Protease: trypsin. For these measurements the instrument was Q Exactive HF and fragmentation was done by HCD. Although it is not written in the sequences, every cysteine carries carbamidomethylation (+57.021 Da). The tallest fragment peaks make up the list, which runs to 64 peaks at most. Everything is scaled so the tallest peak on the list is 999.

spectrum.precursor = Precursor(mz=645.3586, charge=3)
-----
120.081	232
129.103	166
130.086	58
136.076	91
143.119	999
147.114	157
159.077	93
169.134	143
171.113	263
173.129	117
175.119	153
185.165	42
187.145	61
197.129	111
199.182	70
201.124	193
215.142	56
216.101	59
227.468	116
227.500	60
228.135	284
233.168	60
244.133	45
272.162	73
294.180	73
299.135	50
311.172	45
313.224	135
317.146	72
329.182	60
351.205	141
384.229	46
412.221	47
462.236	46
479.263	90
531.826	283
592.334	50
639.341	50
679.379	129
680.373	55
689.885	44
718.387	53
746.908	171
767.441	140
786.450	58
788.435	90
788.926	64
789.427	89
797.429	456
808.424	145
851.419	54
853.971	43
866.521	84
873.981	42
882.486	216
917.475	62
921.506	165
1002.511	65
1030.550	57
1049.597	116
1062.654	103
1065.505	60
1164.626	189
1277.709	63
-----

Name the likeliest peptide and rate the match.
1) GLGITGGTIDKLESIQGFK (high, 99%)

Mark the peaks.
{"immonium F": 120.081, "y(1)-H2O": 129.103, "y(1)-NH3": 130.086, "a(2)": 143.119, "y(1)": 147.114, "internal TG": 159.077, "b(2)": 171.113, "internal SI-CO": 173.129, "internal SI": 201.124, "b(3)": 228.135, "internal GIT": 272.162, "y(2)": 294.180, "internal SIQ-H2O": 311.172, "internal TGGT": 317.146, "internal SIQ": 329.182, "y(3)": 351.205, "y(4)-NH3": 462.236, "y(4)": 479.263, "b(8)-H2O": 639.341, "y(6)": 679.379, "y(12)++": 689.885, "y(13)++": 718.387, "y(14)++": 746.908, "y(15)-H2O++": 788.435, "y(15)-NH3++": 788.926, "y(15)-NH3++ isotope": 789.427, "y(15)++": 797.429, "y(7)": 808.424, "y(16)++": 853.971, "y(17)-NH3++": 873.981, "y(17)++": 882.486, "y(8)": 921.506, "y(9)": 1049.597, "y(10)": 1164.626, "y(11)": 1277.709}